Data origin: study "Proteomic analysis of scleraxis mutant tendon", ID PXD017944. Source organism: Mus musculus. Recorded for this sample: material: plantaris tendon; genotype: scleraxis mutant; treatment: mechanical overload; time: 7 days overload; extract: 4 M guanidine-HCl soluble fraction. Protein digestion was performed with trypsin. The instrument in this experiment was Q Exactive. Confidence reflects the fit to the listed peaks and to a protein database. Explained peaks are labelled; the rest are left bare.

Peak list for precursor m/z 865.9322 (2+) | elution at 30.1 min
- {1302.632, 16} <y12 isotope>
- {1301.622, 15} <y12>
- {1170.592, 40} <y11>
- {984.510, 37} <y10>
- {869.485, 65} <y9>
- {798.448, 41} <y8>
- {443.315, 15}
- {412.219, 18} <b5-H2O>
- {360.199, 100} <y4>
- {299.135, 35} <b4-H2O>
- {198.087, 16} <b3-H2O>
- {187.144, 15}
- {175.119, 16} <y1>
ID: GSATLMWDAPLLDGGAR
ID confidence: probable, 90%
Other contenders: nothing close
Calculated monoisotopic mass: 1729.8458 Da
Precursor error: +2.4 ppm
Bond coverage: 7 of 16
Species: Mus musculus
Order taken from the database: G1-L5, P10-D13, G14-A16